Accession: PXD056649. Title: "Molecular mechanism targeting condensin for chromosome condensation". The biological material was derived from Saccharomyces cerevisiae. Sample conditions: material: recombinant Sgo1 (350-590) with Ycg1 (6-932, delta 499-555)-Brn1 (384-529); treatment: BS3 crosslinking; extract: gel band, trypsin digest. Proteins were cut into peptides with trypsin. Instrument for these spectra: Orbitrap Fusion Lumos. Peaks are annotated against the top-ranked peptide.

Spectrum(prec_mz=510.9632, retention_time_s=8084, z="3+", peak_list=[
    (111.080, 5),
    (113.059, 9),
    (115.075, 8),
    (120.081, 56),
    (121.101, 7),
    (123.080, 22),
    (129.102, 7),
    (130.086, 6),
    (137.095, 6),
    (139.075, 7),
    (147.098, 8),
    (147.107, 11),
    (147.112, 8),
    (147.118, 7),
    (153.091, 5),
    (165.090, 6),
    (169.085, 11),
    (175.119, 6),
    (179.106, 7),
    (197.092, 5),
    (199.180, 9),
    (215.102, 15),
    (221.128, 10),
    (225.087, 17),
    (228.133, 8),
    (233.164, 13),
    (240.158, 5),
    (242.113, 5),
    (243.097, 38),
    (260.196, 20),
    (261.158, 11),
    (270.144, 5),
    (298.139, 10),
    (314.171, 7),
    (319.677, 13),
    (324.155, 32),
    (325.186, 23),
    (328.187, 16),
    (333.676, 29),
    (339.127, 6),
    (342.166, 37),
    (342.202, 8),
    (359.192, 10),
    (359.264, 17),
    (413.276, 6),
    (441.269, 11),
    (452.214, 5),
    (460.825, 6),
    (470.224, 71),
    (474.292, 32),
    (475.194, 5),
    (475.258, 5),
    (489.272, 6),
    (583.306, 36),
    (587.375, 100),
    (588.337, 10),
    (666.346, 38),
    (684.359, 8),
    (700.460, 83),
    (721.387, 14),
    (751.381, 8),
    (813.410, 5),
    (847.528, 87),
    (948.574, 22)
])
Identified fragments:
F immonium	120.081
y1-H2O	129.102
y1-NH3	130.086
y1	147.112
a2	215.102
b2-H2O	225.087
int. VQ	228.133
int. FL-CO	233.164
b2	243.097
y2	260.196
int. FL	261.158
a3	314.171
b3-H2O	324.155
int. IDV	328.187
b3	342.166
int. LID	342.202
y3	359.264
int. LIDV	441.269
b4-H2O	452.214
b4	470.224
y4	474.292
int. FLID	489.272
b5	583.306
y5	587.375
b6-H2O	666.346
b6	684.359
y6	700.460
b7-H2O	813.410
y7	847.528
y8	948.574
Top hit: (+26.02)-DTVQLTFLIDVLK [90%]
Modifications: an acetaldehyde adduct on the N-terminus
Theoretical neutral mass: 1529.8705 Da
Mass error: -1.8 ppm
Matched intensity: 73%
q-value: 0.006
Observed mass: 1529.868 Da
Residues the ladder does not order: D1-T2